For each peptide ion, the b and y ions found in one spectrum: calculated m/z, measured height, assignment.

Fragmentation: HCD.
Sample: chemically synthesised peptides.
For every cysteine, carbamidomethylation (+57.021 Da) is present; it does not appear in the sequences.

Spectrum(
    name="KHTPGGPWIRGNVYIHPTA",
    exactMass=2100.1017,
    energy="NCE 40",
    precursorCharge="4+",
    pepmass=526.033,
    mzs=np.array([184.108, 191.103, 232.634, 261.145, 266.161, 288.155, 289.656, 338.182, 351.184, 367.209, 425.214, 434.567, 464.262, 508.609, 521.283, 538.298, 564.301, 578.305, 605.325, 620.844, 651.347, 658.343, 700.881, 701.362, 713.883, 762.410, 782.413, 838.955, 907.484]),
    intensities=np.array([1, 29, 2, 3, 36, 100, 5, 6, 2, 27, 10, 2, 2, 2, 2, 4, 2, 19, 3, 9, 11, 1, 10, 11, 9, 2, 9, 2, 3]),
    assignment=["b3++", "y2", "b4++", "b5++", "b2", "y3", "b6++", "b7++", "y6++", "b3", "y4", "b12+++", "b4", "y13+++", "b5", "y5", "y10++", "b6", "b16+++", "y11++", "b12++", "y18+++", "b13++", "y6", "y12++", "y13++", "b14++", "b15++", "b16++"]
)

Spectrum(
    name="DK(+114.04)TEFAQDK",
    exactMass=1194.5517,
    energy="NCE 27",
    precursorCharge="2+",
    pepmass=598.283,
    mzs=np.array([147.113, 262.140, 358.172, 390.198, 459.220, 461.235, 540.770, 588.262, 608.304, 735.331, 737.346, 806.368, 838.394, 934.427, 1049.453]),
    intensities=np.array([7, 11, 22, 9, 10, 14, 21, 3, 20, 4, 24, 4, 100, 3, 3]),
    assignment=["y1", "y2", "b2", "y3", "b3", "y4", "y8++", "b4", "y5", "b5", "y6", "b6", "y7", "b7", "b8"]
)

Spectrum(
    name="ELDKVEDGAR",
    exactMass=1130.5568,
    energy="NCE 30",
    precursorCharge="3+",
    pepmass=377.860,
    mzs=np.array([175.119, 209.606, 246.156, 303.178, 387.709, 418.204, 445.222, 547.247, 646.315]),
    intensities=np.array([36, 2, 9, 100, 13, 67, 14, 59, 46]),
    assignment=["y1", "y4++", "y2", "y3", "y7++", "y4", "y8++", "y5", "y6"]
)